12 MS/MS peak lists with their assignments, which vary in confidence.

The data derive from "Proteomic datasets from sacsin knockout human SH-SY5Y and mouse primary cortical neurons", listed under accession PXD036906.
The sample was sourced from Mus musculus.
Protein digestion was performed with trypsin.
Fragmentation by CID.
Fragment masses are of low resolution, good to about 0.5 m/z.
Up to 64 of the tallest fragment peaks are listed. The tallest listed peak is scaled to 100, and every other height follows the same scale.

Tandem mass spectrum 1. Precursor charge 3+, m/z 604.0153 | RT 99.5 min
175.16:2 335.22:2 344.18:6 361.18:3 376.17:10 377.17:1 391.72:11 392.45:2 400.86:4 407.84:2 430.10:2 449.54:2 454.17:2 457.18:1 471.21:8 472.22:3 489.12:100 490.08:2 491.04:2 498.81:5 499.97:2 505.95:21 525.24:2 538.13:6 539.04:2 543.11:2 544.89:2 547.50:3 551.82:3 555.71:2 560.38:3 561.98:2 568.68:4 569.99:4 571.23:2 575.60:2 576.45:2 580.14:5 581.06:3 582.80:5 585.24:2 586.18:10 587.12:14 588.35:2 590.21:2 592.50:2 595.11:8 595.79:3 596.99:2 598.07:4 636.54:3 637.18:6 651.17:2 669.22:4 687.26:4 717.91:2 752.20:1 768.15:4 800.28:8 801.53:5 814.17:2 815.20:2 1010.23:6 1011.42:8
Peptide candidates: {"(tmt)-ASVVTLPVYLN(deam)FTR": 0.95}
Mods: a TMT 6/10/11-plex tag on the N-terminus and deamidation on N11
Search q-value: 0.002
Residues whose order the peaks leave open: A1-V4, P7-V8, N11-R14
Ions assigned:
175.16 2 unassigned
335.22 2 unassigned
344.18 6 unassigned
361.18 3 unassigned
376.17 10 unassigned
377.17 1 unassigned
391.72 11 b6-18^2
392.45 2 unassigned
400.86 4 unassigned
407.84 2 unassigned
430.10 2 unassigned
449.54 2 unassigned
454.17 2 unassigned
457.18 1 unassigned
471.21 8 unassigned
472.22 3 unassigned
489.12 100 unassigned
490.08 2 unassigned
491.04 2 unassigned
498.81 5 b8^2
499.97 2 unassigned
505.95 21 y8^2
525.24 2 unassigned
538.13 6 y4
539.04 2 y4+i
543.11 2 unassigned
544.89 2 unassigned
547.50 3 unassigned
551.82 3 unassigned
555.71 2 unassigned
560.38 3 unassigned
561.98 2 unassigned
568.68 4 unassigned
569.99 4 unassigned
571.23 2 unassigned
575.60 2 unassigned
576.45 2 unassigned
580.14 5 b9^2
581.06 3 unassigned
582.80 5 unassigned
585.24 2 unassigned
586.18 10 b4
587.12 14 unassigned
588.35 2 unassigned
590.21 2 unassigned
592.50 2 unassigned
595.11 8 unassigned
595.79 3 unassigned
596.99 2 unassigned
598.07 4 unassigned
636.54 3 unassigned
637.18 6 unassigned
651.17 2 y5
669.22 4 b5-18
687.26 4 b5
717.91 2 unassigned
752.20 1 unassigned
768.15 4 unassigned
800.28 8 b6
801.53 5 unassigned
814.17 2 y6
815.20 2 y6+i
1010.23 6 unassigned
1011.42 8 unassigned

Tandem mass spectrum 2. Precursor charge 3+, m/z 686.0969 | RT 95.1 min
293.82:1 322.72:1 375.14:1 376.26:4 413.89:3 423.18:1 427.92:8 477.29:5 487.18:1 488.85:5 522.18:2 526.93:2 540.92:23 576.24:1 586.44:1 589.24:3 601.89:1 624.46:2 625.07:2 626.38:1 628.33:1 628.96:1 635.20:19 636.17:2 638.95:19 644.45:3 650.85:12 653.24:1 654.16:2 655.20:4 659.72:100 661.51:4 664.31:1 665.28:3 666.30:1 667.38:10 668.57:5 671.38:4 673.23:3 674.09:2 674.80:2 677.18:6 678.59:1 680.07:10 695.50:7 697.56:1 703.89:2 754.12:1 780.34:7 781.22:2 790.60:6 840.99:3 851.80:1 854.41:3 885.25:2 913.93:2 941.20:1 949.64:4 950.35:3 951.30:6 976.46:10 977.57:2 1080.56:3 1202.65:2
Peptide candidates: {"(tmt)-GK(tmt)PLPEPVLW(kyn)TK(tmt)": 0.90}
Mods: a TMT 6/10/11-plex tag on the N-terminus, a TMT 6/10/11-plex tag on K2, oxidation to kynurenine on W10 and a TMT 6/10/11-plex tag on K12
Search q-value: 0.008
Residues whose order the peaks leave open: G1-K2, P3-L4, P5-E6
Ions assigned:
293.82 1 unassigned
322.72 1 unassigned
375.14 1 unassigned
376.26 4 y1
413.89 3 unassigned
423.18 1 unassigned
427.92 8 b4^2
477.29 5 y2
487.18 1 unassigned
488.85 5 y6^2
522.18 2 unassigned
526.93 2 unassigned
540.92 23 b6^2
576.24 1 unassigned
586.44 1 unassigned
589.24 3 b7^2
601.89 1 unassigned
624.46 2 unassigned
625.07 2 unassigned
626.38 1 unassigned
628.33 1 unassigned
628.96 1 unassigned
635.20 19 unassigned
636.17 2 unassigned
638.95 19 b8^2
644.45 3 b2
650.85 12 unassigned
653.24 1 unassigned
654.16 2 unassigned
655.20 4 unassigned
659.72 100 unassigned
661.51 4 unassigned
664.31 1 unassigned
665.28 3 unassigned
666.30 1 unassigned
667.38 10 y3
668.57 5 y3+i
671.38 4 unassigned
673.23 3 unassigned
674.09 2 unassigned
674.80 2 unassigned
677.18 6 unassigned
678.59 1 unassigned
680.07 10 precursor-18^3
695.50 7 b9^2
697.56 1 unassigned
703.89 2 unassigned
754.12 1 unassigned
780.34 7 y4
781.22 2 y4+i
790.60 6 b10^2
840.99 3 b11^2
851.80 1 unassigned
854.41 3 b4
885.25 2 unassigned
913.93 2 unassigned
941.20 1 unassigned
949.64 4 unassigned
950.35 3 unassigned
951.30 6 unassigned
976.46 10 y6
977.57 2 y6+i
1080.56 3 b6
1202.65 2 y8

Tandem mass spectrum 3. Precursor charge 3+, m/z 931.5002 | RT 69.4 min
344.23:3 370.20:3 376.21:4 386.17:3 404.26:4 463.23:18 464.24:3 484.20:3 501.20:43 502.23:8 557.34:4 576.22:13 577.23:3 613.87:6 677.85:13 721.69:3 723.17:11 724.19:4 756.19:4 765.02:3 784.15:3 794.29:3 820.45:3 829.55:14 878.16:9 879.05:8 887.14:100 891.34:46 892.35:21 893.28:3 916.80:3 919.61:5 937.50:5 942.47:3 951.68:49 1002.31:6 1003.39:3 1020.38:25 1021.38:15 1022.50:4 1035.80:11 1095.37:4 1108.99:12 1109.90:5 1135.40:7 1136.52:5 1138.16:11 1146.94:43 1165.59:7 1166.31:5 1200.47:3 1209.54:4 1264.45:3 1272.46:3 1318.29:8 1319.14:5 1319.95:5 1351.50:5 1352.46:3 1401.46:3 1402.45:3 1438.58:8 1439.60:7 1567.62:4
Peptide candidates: {"(tmt)-RN(deam)GLLSNQLQSSEDEPAFISK(tmt)": 0.95}
Mods: a TMT 6/10/11-plex tag on the N-terminus, deamidation on N2 and a TMT 6/10/11-plex tag on K21
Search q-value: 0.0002
Residues whose order the peaks leave open: G3-Q8
Ions assigned:
344.23 3 unassigned
370.20 3 unassigned
376.21 4 y1
386.17 3 b1
404.26 4 unassigned
463.23 18 y2
464.24 3 y2+i
484.20 3 unassigned
501.20 43 b2
502.23 8 b2+i
557.34 4 b8^2
576.22 13 y3
577.23 3 y3+i
613.87 6 b9^2
677.85 13 b10^2
721.69 3 unassigned
723.17 11 y4
724.19 4 y4+i
756.19 4 unassigned
765.02 3 unassigned
784.15 3 unassigned
794.29 3 y5
820.45 3 unassigned
829.55 14 b13^2
878.16 9 b14-18^2 or b14-17^2
879.05 8 unassigned
887.14 100 b14^2
891.34 46 y6
892.35 21 y6+i
893.28 3 unassigned
916.80 3 unassigned
919.61 5 unassigned
937.50 5 unassigned
942.47 3 unassigned
951.68 49 b15^2
1002.31 6 unassigned
1003.39 3 unassigned
1020.38 25 y7
1021.38 15 y7+i
1022.50 4 unassigned
1035.80 11 b17^2
1095.37 4 b8-18
1108.99 12 b18^2
1109.90 5 unassigned
1135.40 7 y8
1136.52 5 y8+i
1138.16 11 y19-17^2
1146.94 43 y19^2
1165.59 7 b19^2
1166.31 5 unassigned
1200.47 3 unassigned
1209.54 4 unassigned
1264.45 3 y9
1272.46 3 unassigned
1318.29 8 unassigned
1319.14 5 unassigned
1319.95 5 unassigned
1351.50 5 y10
1352.46 3 y10+i
1401.46 3 unassigned
1402.45 3 unassigned
1438.58 8 y11
1439.60 7 y11+i
1567.62 4 unassigned

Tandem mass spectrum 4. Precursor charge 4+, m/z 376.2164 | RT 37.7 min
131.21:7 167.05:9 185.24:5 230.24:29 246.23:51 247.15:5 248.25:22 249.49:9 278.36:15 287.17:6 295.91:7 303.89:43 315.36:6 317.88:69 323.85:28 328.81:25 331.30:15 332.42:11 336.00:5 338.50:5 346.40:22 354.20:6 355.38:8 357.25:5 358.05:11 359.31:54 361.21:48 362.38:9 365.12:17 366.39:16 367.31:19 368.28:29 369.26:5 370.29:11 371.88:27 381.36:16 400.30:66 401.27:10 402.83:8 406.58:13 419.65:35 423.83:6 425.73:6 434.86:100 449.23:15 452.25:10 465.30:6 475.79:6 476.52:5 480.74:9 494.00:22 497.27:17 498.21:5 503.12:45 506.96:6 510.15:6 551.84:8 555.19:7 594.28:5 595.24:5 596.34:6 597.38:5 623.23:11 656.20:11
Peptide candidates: {"(tmt)-GIPHLVTH(cam)DAR": 0.70}
Ions assigned:
131.21 7 unassigned
167.05 9 unassigned
185.24 5 unassigned
230.24 29 unassigned
246.23 51 y2
247.15 5 unassigned
248.25 22 unassigned
249.49 9 unassigned
278.36 15 y4^2
287.17 6 b1
295.91 7 unassigned
303.89 43 unassigned
315.36 6 unassigned
317.88 69 b4^2
323.85 28 unassigned
328.81 25 y5^2
331.30 15 unassigned
332.42 11 unassigned
336.00 5 unassigned
338.50 5 unassigned
346.40 22 unassigned
354.20 6 unassigned
355.38 8 unassigned
357.25 5 unassigned
358.05 11 unassigned
359.31 54 unassigned
361.21 48 y3
362.38 9 y3+i
365.12 17 unassigned
366.39 16 unassigned
367.31 19 unassigned
368.28 29 unassigned
369.26 5 unassigned
370.29 11 unassigned
371.88 27 precursor-18^4
381.36 16 unassigned
400.30 66 b2
401.27 10 b2+i
402.83 8 unassigned
406.58 13 unassigned
419.65 35 b9^3
423.83 6 b6^2
425.73 6 unassigned
434.86 100 y7^2
449.23 15 unassigned
452.25 10 unassigned
465.30 6 unassigned
475.79 6 unassigned
476.52 5 unassigned
480.74 9 unassigned
494.00 22 unassigned
497.27 17 b3
498.21 5 b3+i
503.12 45 y8^2
506.96 6 unassigned
510.15 6 unassigned
551.84 8 y9^2
555.19 7 y4
594.28 5 unassigned
595.24 5 unassigned
596.34 6 unassigned
597.38 5 unassigned
623.23 11 unassigned
656.20 11 y5

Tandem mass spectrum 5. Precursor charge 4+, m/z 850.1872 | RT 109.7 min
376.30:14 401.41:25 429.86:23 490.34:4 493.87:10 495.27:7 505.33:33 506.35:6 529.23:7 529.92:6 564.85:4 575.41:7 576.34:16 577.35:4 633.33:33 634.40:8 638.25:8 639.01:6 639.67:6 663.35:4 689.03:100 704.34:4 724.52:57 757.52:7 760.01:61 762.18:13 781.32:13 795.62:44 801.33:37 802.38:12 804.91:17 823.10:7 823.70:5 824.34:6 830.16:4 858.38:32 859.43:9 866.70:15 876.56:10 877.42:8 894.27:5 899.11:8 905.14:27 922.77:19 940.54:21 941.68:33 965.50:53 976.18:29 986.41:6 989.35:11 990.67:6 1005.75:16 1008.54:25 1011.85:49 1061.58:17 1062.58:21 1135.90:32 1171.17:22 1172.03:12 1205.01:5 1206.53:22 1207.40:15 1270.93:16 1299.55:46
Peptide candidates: {"(tmt)-GGN(deam)GFVGGLC(cam)QVAAAYQELFAAQGPAGAEK(tmt)": 0.90}
Mods: a TMT 6/10/11-plex tag on the N-terminus, deamidation on N3, carbamidomethylation on C10 and a TMT 6/10/11-plex tag on K30
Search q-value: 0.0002
Residues whose order the peaks leave open: G1-F5, C10-V12, Y16-E18
Ions assigned:
376.30 14 y1
401.41 25 y6^2
429.86 23 y7^2
490.34 4 unassigned
493.87 10 y8^2
495.27 7 unassigned
505.33 33 y2
506.35 6 y2+i
529.23 7 y9^2
529.92 6 unassigned
564.85 4 y10^2
575.41 7 unassigned
576.34 16 y3
577.35 4 y3+i
633.33 33 y4
634.40 8 y4+i
638.25 8 y11^2
639.01 6 unassigned
639.67 6 unassigned
663.35 4 b5
689.03 100 b12^2
704.34 4 y5
724.52 57 b13^2
757.52 7 unassigned
760.01 61 unassigned
762.18 13 b6
781.32 13 unassigned
795.62 44 b15^2
801.33 37 y6
802.38 12 unassigned
804.91 17 unassigned
823.10 7 unassigned
823.70 5 unassigned
824.34 6 unassigned
830.16 4 unassigned
858.38 32 y7
859.43 9 y7+i
866.70 15 unassigned
876.56 10 b8
877.42 8 unassigned
894.27 5 unassigned
899.11 8 unassigned
905.14 27 y15^2
922.77 19 unassigned
940.54 21 y16^2
941.68 33 unassigned
965.50 53 unassigned
976.18 29 y17^2
986.41 6 y8
989.35 11 b9
990.67 6 unassigned
1005.75 16 b18^2
1008.54 25 unassigned
1011.85 49 y18^2
1061.58 17 unassigned
1062.58 21 unassigned
1135.90 32 b20^2
1171.17 22 b21^2
1172.03 12 unassigned
1205.01 5 y21^2
1206.53 22 b22^2
1207.40 15 unassigned
1270.93 16 b23^2
1299.55 46 b24^2

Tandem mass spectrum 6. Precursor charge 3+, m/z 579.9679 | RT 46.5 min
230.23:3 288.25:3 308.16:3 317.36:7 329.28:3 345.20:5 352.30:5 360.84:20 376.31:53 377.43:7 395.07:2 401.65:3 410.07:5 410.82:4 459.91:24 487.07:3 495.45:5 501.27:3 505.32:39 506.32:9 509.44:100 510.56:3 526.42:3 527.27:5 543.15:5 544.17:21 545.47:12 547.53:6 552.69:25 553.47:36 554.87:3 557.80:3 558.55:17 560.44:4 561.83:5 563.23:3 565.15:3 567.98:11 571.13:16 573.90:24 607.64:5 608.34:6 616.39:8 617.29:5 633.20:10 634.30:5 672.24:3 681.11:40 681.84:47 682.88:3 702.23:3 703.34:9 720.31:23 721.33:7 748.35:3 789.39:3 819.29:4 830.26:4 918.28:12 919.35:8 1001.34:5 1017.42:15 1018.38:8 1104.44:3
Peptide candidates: {"(tmt)-GVDC(cam)QEVSQEK(tmt) picked at isotope +1": 0.99}
Mods: a TMT 6/10/11-plex tag on the N-terminus, carbamidomethylation on C4 and a TMT 6/10/11-plex tag on K11
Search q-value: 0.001
Residues whose order the peaks leave open: G1-D3, C4-Q5
Ions assigned:
230.23 3 unassigned
288.25 3 unassigned
308.16 3 unassigned
317.36 7 unassigned
329.28 3 unassigned
345.20 5 unassigned
352.30 5 unassigned
360.84 20 y4^2
376.31 53 y1
377.43 7 y1+i
395.07 2 unassigned
401.65 3 unassigned
410.07 5 unassigned
410.82 4 unassigned
459.91 24 b6^2
487.07 3 unassigned
495.45 5 unassigned
501.27 3 b3
505.32 39 y2
506.32 9 y2+i
509.44 100 b7^2
510.56 3 unassigned
526.42 3 unassigned
527.27 5 unassigned
543.15 5 unassigned
544.17 21 b8-18^2 or b8-17^2
545.47 12 unassigned
547.53 6 unassigned
552.69 25 b8^2
553.47 36 unassigned
554.87 3 unassigned
557.80 3 unassigned
558.55 17 unassigned
560.44 4 unassigned
561.83 5 unassigned
563.23 3 unassigned
565.15 3 unassigned
567.98 11 unassigned
571.13 16 unassigned
573.90 24 precursor-18^3
607.64 5 unassigned
608.34 6 unassigned
616.39 8 y3-17 or b9^2
617.29 5 unassigned
633.20 10 y3
634.30 5 y3+i
672.24 3 unassigned
681.11 40 b10^2
681.84 47 unassigned
682.88 3 unassigned
702.23 3 y4-18
703.34 9 y4-17
720.31 23 y4
721.33 7 y4+i
748.35 3 unassigned
789.39 3 b5
819.29 4 y5
830.26 4 unassigned
918.28 12 b6
919.35 8 b6+i
1001.34 5 unassigned
1017.42 15 b7
1018.38 8 b7+i
1104.44 3 b8

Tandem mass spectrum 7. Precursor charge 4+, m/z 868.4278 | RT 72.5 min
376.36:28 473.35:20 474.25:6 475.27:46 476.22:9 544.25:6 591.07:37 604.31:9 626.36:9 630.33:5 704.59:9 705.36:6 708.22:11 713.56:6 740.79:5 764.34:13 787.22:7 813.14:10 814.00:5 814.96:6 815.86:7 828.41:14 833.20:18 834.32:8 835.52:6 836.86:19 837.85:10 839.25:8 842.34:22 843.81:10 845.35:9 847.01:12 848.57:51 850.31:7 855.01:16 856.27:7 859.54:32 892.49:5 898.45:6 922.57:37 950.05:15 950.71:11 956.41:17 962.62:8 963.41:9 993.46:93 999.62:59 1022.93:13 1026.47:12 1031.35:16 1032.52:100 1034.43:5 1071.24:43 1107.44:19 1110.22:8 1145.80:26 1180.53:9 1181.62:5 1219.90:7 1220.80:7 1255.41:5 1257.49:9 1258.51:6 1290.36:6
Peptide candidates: {"(tmt)-SEGAAEEQ(deam)PEPAPAPEQEAAAPGPAAGGEAPK(tmt)": 0.55, "(tmt)-SEGAAEEQPEPAPAPEQ(deam)EAAAPGPAAGGEAPK(tmt)": 0.15}
Same sequence; the site is what is uncertain.
Ions assigned, assuming the first:
376.36 28 y1
473.35 20 y2
474.25 6 y2+i
475.27 46 a3
476.22 9 unassigned
544.25 6 y3
591.07 37 y11^2
604.31 9 unassigned
626.36 9 y12^2
630.33 5 unassigned
704.59 9 unassigned
705.36 6 unassigned
708.22 11 unassigned
713.56 6 unassigned
740.79 5 unassigned
764.34 13 unassigned
787.22 7 unassigned
813.14 10 unassigned
814.00 5 unassigned
814.96 6 unassigned
815.86 7 unassigned
828.41 14 unassigned
833.20 18 unassigned
834.32 8 unassigned
835.52 6 unassigned
836.86 19 unassigned
837.85 10 unassigned
839.25 8 unassigned
842.34 22 unassigned
843.81 10 unassigned
845.35 9 unassigned
847.01 12 unassigned
848.57 51 unassigned
850.31 7 unassigned
855.01 16 unassigned
856.27 7 unassigned
859.54 32 unassigned
892.49 5 unassigned
898.45 6 unassigned
922.57 37 unassigned
950.05 15 unassigned
950.71 11 unassigned
956.41 17 unassigned
962.62 8 unassigned
963.41 9 unassigned
993.46 93 unassigned
999.62 59 unassigned
1022.93 13 y20^2
1026.47 12 y9
1031.35 16 unassigned
1032.52 100 b8
1034.43 5 unassigned
1071.24 43 unassigned
1107.44 19 y22^2
1110.22 8 unassigned
1145.80 26 unassigned
1180.53 9 y11
1181.62 5 y11+i
1219.90 7 unassigned
1220.80 7 unassigned
1255.41 5 unassigned
1257.49 9 unassigned
1258.51 6 unassigned
1290.36 6 unassigned

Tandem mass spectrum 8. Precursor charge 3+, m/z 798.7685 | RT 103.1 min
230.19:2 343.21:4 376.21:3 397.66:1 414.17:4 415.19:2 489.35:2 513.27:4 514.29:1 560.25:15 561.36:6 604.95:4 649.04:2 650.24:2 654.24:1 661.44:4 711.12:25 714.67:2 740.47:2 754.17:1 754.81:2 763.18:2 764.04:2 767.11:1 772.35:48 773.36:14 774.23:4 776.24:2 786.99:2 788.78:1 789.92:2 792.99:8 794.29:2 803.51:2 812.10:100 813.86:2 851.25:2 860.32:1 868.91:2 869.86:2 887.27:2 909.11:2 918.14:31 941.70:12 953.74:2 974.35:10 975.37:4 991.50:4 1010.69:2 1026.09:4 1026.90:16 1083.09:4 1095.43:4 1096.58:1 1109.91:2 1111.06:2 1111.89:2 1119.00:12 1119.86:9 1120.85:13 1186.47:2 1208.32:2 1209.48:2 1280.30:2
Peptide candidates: none found

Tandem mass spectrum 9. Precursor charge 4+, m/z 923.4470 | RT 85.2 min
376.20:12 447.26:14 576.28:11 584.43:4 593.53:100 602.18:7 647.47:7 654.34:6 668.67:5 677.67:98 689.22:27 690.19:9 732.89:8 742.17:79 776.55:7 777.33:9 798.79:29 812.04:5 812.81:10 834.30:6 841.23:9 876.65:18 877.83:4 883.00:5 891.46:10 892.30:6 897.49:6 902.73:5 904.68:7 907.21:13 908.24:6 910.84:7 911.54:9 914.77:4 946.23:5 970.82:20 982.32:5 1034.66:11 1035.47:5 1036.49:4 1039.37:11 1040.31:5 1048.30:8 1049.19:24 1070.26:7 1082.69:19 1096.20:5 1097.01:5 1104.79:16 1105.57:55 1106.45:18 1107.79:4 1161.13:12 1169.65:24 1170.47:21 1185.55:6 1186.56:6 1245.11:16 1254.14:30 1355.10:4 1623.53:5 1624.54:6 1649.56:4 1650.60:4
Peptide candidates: {"(tmt)-GEGESPPVN(-nh3)GTDEAAGATGDAIEPAPPSQEAEAK(tmt)": 0.60}
Ions assigned:
376.20 12 y1
447.26 14 y2
576.28 11 y3
584.43 4 unassigned
593.53 100 y9^2
602.18 7 b4
647.47 7 y4
654.34 6 unassigned
668.67 5 unassigned
677.67 98 y11^2
689.22 27 b5
690.19 9 b5+i
732.89 8 unassigned
742.17 79 y12^2
776.55 7 y5
777.33 9 unassigned
798.79 29 y13^2
812.04 5 unassigned
812.81 10 unassigned
834.30 6 unassigned
841.23 9 unassigned
876.65 18 b17^2
877.83 4 unassigned
883.00 5 unassigned
891.46 10 y15^2
892.30 6 unassigned
897.49 6 unassigned
902.73 5 unassigned
904.68 7 unassigned
907.21 13 unassigned
908.24 6 unassigned
910.84 7 unassigned
911.54 9 unassigned
914.77 4 unassigned
946.23 5 unassigned
970.82 20 y17^2
982.32 5 b8
1034.66 11 y19^2
1035.47 5 unassigned
1036.49 4 unassigned
1039.37 11 b21-18^2
1040.31 5 unassigned
1048.30 8 unassigned
1049.19 24 unassigned
1070.26 7 unassigned
1082.69 19 unassigned
1096.20 5 unassigned
1097.01 5 unassigned
1104.79 16 unassigned
1105.57 55 y21^2
1106.45 18 unassigned
1107.79 4 unassigned
1161.13 12 unassigned
1169.65 24 b23^2
1170.47 21 unassigned
1185.55 6 y9
1186.56 6 unassigned
1245.11 16 unassigned
1254.14 30 unassigned
1355.10 4 y26^2
1623.53 5 b15
1624.54 6 unassigned
1649.56 4 unassigned
1650.60 4 unassigned

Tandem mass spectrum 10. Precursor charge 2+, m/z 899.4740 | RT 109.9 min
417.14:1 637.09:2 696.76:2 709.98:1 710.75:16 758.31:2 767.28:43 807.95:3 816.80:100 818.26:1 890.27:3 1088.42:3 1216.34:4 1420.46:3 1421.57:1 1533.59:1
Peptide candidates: {"(tmt)-LADQC(cam)TGLQGFLVF": 0.90}
Mods: a TMT 6/10/11-plex tag on the N-terminus and carbamidomethylation on C5
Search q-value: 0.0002
Termini: one end was not made by the enzyme
Residues whose order the peaks leave open: L1-L8, G10-F11, V13-F14
Ions assigned:
417.14 1 unassigned
637.09 2 unassigned
696.76 2 unassigned
709.98 1 unassigned
710.75 16 b11^2
758.31 2 unassigned
767.28 43 unassigned
807.95 3 unassigned
816.80 100 unassigned
818.26 1 unassigned
890.27 3 unassigned
1088.42 3 b8
1216.34 4 b9
1420.46 3 b11
1421.57 1 b11+i
1533.59 1 b12

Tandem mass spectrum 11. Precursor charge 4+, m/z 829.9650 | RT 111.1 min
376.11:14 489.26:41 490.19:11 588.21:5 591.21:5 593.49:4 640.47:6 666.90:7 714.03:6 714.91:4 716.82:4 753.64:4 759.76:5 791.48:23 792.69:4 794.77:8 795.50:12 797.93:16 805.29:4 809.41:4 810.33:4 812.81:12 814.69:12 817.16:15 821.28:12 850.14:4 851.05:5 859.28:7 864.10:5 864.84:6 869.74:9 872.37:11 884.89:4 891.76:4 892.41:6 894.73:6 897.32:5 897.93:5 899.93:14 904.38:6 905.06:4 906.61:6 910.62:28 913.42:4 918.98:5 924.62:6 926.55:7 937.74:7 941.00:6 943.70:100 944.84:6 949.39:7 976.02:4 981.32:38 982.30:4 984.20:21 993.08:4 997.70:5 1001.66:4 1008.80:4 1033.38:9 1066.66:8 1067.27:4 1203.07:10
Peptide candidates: {"(tmt)-PMNPLITGVFGATAGAASVFGNTPLDVIK(tmt)": 0.90}
Mods: a TMT 6/10/11-plex tag on the N-terminus and a TMT 6/10/11-plex tag on K29
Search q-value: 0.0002
Residues whose order the peaks leave open: P1-G11, A12-A16, G21-V27
Ions assigned:
376.11 14 y1
489.26 41 y2
490.19 11 y2+i
588.21 5 unassigned
591.21 5 unassigned
593.49 4 unassigned
640.47 6 unassigned
666.90 7 unassigned
714.03 6 unassigned
714.91 4 unassigned
716.82 4 unassigned
753.64 4 unassigned
759.76 5 unassigned
791.48 23 b14-18^2
792.69 4 unassigned
794.77 8 unassigned
795.50 12 y13^2
797.93 16 unassigned
805.29 4 unassigned
809.41 4 unassigned
810.33 4 unassigned
812.81 12 unassigned
814.69 12 unassigned
817.16 15 unassigned
821.28 12 unassigned
850.14 4 unassigned
851.05 5 unassigned
859.28 7 unassigned
864.10 5 unassigned
864.84 6 unassigned
869.74 9 unassigned
872.37 11 unassigned
884.89 4 unassigned
891.76 4 unassigned
892.41 6 unassigned
894.73 6 unassigned
897.32 5 unassigned
897.93 5 unassigned
899.93 14 b17^2
904.38 6 unassigned
905.06 4 unassigned
906.61 6 unassigned
910.62 28 unassigned
913.42 4 unassigned
918.98 5 unassigned
924.62 6 unassigned
926.55 7 unassigned
937.74 7 unassigned
941.00 6 unassigned
943.70 100 b18^2
944.84 6 unassigned
949.39 7 unassigned
976.02 4 unassigned
981.32 38 y18^2
982.30 4 unassigned
984.20 21 b19-18^2
993.08 4 b19^2
997.70 5 unassigned
1001.66 4 unassigned
1008.80 4 unassigned
1033.38 9 unassigned
1066.66 8 b20^2
1067.27 4 unassigned
1203.07 10 unassigned

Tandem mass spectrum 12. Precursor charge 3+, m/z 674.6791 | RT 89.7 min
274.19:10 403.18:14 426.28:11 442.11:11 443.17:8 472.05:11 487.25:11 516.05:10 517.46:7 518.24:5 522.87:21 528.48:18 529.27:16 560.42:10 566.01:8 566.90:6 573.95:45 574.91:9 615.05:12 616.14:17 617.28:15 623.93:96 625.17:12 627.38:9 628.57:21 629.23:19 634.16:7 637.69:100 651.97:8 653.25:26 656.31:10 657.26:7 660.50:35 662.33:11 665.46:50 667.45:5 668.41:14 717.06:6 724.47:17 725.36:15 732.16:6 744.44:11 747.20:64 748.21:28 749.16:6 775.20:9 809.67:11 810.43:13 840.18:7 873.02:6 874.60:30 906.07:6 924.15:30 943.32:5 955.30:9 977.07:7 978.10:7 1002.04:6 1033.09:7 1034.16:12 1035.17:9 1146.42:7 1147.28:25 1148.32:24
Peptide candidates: {"(tmt)-WAFIPEASDDSGLEVR picked at isotope +1": 0.99}
Mods: a TMT 6/10/11-plex tag on the N-terminus
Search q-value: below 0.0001
Residues whose order the peaks leave open: W1-A2, P5-D9, S11-L13
Ions assigned:
274.19 10 y2
403.18 14 y3
426.28 11 unassigned
442.11 11 unassigned
443.17 8 unassigned
472.05 11 unassigned
487.25 11 b2
516.05 10 unassigned
517.46 7 unassigned
518.24 5 unassigned
522.87 21 unassigned
528.48 18 unassigned
529.27 16 unassigned
560.42 10 unassigned
566.01 8 unassigned
566.90 6 unassigned
573.95 45 unassigned
574.91 9 unassigned
615.05 12 b9-18^2
616.14 17 unassigned
617.28 15 unassigned
623.93 96 b9^2
625.17 12 unassigned
627.38 9 unassigned
628.57 21 unassigned
629.23 19 unassigned
634.16 7 b3
637.69 100 y12^2
651.97 8 unassigned
653.25 26 unassigned
656.31 10 unassigned
657.26 7 unassigned
660.50 35 y6
662.33 11 unassigned
665.46 50 unassigned
667.45 5 unassigned
668.41 14 precursor-18^3
717.06 6 unassigned
724.47 17 unassigned
725.36 15 unassigned
732.16 6 unassigned
744.44 11 b12-18^2
747.20 64 b4
748.21 28 b4+i
749.16 6 unassigned
775.20 9 y7
809.67 11 unassigned
810.43 13 unassigned
840.18 7 unassigned
873.02 6 unassigned
874.60 30 b14^2
906.07 6 unassigned
924.15 30 b15^2
943.32 5 unassigned
955.30 9 unassigned
977.07 7 unassigned
978.10 7 unassigned
1002.04 6 unassigned
1033.09 7 unassigned
1034.16 12 unassigned
1035.17 9 unassigned
1146.42 7 unassigned
1147.28 25 unassigned
1148.32 24 unassigned